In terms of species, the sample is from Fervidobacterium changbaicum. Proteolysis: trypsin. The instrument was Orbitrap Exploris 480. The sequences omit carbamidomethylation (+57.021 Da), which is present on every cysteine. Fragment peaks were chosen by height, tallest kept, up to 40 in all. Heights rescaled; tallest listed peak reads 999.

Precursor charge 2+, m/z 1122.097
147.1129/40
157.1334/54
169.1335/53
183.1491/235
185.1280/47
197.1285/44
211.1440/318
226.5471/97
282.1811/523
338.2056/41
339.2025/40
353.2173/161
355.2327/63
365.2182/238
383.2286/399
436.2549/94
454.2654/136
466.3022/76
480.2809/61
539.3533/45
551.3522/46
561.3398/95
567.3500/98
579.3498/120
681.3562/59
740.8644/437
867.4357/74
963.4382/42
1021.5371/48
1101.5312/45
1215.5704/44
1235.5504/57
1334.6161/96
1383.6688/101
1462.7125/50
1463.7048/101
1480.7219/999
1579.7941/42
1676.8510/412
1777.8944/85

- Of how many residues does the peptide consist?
  Its length is 21 residues.

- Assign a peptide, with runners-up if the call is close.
  AIPLATPVPPANSFWYNSAVK
Estimated probability: 0.98

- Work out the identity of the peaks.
  1480.7219 (y13), 282.1811 (b3), 740.8644 (y13²⁺), 1676.8510 (y15), 383.2286 (internal PLAT), 211.1440 (internal IP), 365.2182 (internal VPPA), 183.1491 (internal IP-CO), 579.3498 (internal PLATPV), 1463.7048 (y13-NH3), 1383.6688 (y12), 567.3500 (b6), 1777.8944 (y16), 466.3022 (b5), 867.4357 (y7), 480.2809 (internal PLATP), 681.3562 (y6), 157.1334 (a2), 169.1335 (internal PV-CO), 1462.7125 (y13-H2O), 185.1280 (b2), 1101.5312 (y9), 539.3533 (a6), 1215.5704 (y10), 197.1285 (internal PV), 1579.7941 (y14), 147.1129 (y1)

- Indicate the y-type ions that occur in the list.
  y1, y6, y7, y9, y10, y12, y13, y14, y15 and y16.

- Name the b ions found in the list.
  b2, b3, b5 and b6.

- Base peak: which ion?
  The ion y13 gives the peak at m/z 1480.7219; it corresponds to the last 13 residues (PPANSFWYNSAVK), charge 1+.

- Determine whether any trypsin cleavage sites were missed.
  No missed sites.